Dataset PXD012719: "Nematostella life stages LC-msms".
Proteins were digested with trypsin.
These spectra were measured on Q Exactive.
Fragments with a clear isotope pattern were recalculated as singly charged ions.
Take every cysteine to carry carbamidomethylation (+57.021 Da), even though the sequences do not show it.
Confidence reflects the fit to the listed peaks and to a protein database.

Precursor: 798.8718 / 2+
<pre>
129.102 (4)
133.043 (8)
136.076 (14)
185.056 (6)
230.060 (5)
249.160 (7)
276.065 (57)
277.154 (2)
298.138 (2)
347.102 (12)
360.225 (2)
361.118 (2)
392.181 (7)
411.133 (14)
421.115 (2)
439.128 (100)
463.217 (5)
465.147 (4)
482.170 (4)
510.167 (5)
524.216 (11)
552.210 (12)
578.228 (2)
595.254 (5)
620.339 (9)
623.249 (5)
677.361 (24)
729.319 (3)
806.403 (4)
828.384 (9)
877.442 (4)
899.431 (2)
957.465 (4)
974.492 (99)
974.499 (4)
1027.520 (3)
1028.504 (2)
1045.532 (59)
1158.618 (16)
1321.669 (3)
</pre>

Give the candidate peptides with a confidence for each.
CDYIAPAEGPYNVK (0.99)

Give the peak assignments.
y3 +NVK 360.23
y5 +PY 620.34
y6 +G 677.36
y7 +E 806.40
y8 +A 877.44
y9 +P 974.49
y10 +A 1045.53
y11 +I 1158.62
y12 +Y 1321.67
b2 +CD 276.07
b3 +Y 439.13
b4 +I 552.21
b5 +A 623.25
y1-H2O 129.10
y9-NH3 957.47
y10-H2O 1027.52
y10-NH3 1028.50
b3-H2O 421.12
a1 133.04
a3 411.13
a4 524.22
a5 595.25
internal YI-CO 249.16
internal YI 277.15
internal PAE 298.14
internal DYI 392.18
internal DYIA 463.22
immonium Y 136.08

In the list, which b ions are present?
b2, b3, b4 and b5.